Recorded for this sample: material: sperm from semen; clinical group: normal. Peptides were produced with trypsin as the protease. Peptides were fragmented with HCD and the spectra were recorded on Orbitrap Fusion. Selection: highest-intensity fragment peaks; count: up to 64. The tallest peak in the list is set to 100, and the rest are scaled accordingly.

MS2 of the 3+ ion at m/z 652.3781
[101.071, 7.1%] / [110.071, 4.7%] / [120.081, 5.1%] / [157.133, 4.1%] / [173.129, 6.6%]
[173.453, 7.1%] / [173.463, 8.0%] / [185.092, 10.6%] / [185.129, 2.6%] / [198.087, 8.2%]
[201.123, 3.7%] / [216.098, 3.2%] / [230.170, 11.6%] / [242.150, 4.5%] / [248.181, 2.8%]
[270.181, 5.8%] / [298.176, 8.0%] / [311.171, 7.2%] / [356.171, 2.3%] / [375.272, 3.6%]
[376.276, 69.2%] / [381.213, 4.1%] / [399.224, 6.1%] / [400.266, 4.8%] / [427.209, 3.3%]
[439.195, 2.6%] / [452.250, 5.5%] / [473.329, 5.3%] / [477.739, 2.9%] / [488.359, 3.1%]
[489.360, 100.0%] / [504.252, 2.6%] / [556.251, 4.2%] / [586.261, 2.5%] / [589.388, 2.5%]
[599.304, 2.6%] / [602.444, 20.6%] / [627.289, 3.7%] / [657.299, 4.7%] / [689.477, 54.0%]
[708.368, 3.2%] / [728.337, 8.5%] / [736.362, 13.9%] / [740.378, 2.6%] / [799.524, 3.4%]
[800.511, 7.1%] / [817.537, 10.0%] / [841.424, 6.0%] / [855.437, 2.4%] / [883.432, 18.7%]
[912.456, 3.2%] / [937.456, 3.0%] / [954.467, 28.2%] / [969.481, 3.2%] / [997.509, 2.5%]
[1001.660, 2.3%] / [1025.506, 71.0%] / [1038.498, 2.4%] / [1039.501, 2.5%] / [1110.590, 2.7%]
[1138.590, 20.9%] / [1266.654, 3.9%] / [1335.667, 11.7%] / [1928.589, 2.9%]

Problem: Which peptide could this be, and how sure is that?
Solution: (ac)-AALTAEHFAALQSLLK(tmt) [0.99]

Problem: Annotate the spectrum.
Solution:
- Q immonium, 101.071
- H immonium, 110.071
- F immonium, 120.081
- int. AL-CO, 157.133
- int. SL-CO, 173.129
- b2, 185.092
- int. AL, 185.129
- int. QS-H2O, 198.087
- int. SL, 201.123
- int. QS, 216.098
- intact tag, 230.170
- int. LQ, 242.150
- a3, 270.181
- b3, 298.176
- int. HFA, 356.171
- y1, 376.276
- b4-H2O, 381.213
- b4, 399.224
- y5-H2O++, 400.266
- int. HFAA, 427.209
- int. TAEH, 439.195
- b5-H2O, 452.250
- b9++, 477.739
- y2, 489.360
- b10-H2O++, 504.252
- b6, 599.304
- y3, 602.444
- y4, 689.477
- a7, 708.368
- b7, 736.362
- y5-H2O, 799.524
- y5-NH3, 800.511
- y5, 817.537
- a8, 855.437
- b8, 883.432
- b9, 954.467
- a10, 997.509
- y7, 1001.660
- b10, 1025.506
- a11, 1110.590
- b11, 1138.590
- b12, 1266.654
- b13-H2O, 1335.667

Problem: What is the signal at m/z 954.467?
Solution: The peak at m/z 954.467 is b9: the first 9 residues (AALTAEHFA), charge 1+.

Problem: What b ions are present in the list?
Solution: b2, b3, b4, b6, b7, b8, b9, b10, b11 and b12.

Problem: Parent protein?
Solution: COMM domain-containing protein 9 (COMMD9, Q9P000), residues 2 to 17.